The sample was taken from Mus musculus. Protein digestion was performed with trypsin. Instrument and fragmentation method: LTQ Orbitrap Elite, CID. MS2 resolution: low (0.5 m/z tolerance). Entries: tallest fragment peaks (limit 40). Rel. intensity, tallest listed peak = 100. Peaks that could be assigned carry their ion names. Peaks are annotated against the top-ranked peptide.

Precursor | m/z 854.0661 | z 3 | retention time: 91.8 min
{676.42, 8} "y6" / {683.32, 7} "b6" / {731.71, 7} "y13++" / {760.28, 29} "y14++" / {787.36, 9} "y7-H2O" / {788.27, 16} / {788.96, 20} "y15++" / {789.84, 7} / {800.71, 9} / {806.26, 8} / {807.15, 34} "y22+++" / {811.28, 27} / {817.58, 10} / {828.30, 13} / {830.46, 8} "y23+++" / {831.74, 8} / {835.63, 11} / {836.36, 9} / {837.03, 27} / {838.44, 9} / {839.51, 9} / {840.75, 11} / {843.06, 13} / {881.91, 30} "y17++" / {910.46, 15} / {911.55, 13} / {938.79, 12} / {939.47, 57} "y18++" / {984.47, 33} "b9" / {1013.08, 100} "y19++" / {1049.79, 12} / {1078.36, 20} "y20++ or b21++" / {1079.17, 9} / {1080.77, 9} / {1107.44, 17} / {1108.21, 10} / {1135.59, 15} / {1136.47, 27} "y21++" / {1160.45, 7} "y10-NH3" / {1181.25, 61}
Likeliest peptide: AAFDMFDADGGGDISVK(cm)ELGTVMR (35%)